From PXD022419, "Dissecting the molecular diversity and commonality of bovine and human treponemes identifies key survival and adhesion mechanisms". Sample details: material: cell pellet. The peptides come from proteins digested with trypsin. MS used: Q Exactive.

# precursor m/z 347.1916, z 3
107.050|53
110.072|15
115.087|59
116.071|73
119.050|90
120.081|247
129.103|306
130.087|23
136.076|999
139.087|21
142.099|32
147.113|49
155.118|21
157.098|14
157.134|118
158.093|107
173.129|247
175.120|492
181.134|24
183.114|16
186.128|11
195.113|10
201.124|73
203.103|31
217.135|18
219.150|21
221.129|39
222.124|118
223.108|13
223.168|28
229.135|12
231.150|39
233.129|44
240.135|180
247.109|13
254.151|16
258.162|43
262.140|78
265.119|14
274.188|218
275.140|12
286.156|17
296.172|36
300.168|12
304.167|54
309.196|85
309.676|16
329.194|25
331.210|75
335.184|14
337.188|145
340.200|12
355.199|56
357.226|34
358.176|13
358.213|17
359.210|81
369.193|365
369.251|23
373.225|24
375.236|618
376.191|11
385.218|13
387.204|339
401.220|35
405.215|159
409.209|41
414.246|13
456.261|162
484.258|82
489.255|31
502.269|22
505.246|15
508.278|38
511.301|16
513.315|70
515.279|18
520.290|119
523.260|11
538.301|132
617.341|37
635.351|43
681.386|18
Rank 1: EKFPYTVR [very high]
Modifications: none
Theoretical neutral mass: 1038.5498 Da
Error: +3.0 ppm
Bond coverage: 5 of 7
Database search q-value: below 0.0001
Precursor neutral mass: 1038.553 Da
Order not fixed by the main ion series: E1-F3
Assignments:
ion	m/z
imm. F	120.081
imm. Y	136.076
y1-NH3	158.093
internal TV-CO	173.129
y1	175.120
internal TV-H2O	183.114
internal TV	201.124
b2-H2O	240.135
internal YT-H2O	247.109
internal YT	265.119
y2	274.188
y3-H2O	357.226
y3-NH3	358.213
internal KFP	373.225
y3	375.236
b3-H2O	387.204
b3	405.215
b4-H2O	484.258
b4	502.269
y4-H2O	520.290
y4	538.301
y5-H2O	617.341
y5	635.351